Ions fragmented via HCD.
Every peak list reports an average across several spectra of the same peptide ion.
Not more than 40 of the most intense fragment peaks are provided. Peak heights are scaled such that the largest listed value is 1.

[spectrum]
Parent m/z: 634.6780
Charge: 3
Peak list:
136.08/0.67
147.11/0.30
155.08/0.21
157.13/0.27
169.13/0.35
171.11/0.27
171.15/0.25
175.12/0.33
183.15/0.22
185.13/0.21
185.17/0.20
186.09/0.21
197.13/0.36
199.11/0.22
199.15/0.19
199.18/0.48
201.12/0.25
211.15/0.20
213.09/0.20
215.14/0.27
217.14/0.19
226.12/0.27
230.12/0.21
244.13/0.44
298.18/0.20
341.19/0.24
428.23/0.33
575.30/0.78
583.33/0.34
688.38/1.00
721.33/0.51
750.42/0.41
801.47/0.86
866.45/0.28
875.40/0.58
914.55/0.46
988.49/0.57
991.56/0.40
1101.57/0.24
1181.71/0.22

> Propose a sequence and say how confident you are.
{"TPVMYEPGIIILFSGHK": 0.99}

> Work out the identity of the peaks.
- y1, 147.11
- y4, 428.23
- y5, 575.30
- y6, 688.38
- y7, 801.47
- y8, 914.55
- y11, 1181.71
- b2, 199.11
- b3, 298.18
- b6, 721.33
- b8, 875.40
- b9, 988.49
- b10, 1101.57
- a2, 171.11
- int(PG), 155.08
- int(PV-CO), 169.13
- int(PV), 197.13
- imm Y, 136.08

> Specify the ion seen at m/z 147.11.
m/z 147.11 is identified as y1, representing the last residue (K), charge 1+.